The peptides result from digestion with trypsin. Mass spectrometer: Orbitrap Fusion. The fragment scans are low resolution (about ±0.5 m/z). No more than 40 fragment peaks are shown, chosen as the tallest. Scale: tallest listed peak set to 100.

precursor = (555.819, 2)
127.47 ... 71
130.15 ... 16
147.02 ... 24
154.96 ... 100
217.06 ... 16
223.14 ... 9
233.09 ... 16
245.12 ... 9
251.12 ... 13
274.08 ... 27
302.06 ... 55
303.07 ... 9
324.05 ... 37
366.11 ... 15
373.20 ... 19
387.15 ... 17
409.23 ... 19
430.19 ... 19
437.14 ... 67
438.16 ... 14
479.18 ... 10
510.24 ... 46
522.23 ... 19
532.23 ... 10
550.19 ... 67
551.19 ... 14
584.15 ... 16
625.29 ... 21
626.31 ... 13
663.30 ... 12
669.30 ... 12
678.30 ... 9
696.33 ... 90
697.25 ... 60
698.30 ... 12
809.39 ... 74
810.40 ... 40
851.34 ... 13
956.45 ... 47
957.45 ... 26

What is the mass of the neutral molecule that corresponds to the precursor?
First m/z − 1.00728, then × 2: 1109.623 Da.

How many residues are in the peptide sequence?
10 amino acid residues.

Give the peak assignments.
147.02  y1
154.96  b2
274.08  a3
302.06  b3
373.20  y3
387.15  a4
479.18  y8++
510.24  y4
625.29  y5
678.30  y6-H2O
696.33  y6
809.39  y7
810.40  y7 M+1
851.34  b8
956.45  y8
957.45  y8 M+1

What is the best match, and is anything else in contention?
GPFIADHLLK
Probability correct: 0.99

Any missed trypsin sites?
Zero missed sites.

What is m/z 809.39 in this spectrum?
m/z 809.39 corresponds to y7, i.e. the last 7 residues (IADHLLK), charge 1+.

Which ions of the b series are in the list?
b2, b3 and b8.

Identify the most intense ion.
The signal at m/z 154.96 is annotated b2: the first 2 residues (GP), charge 1+.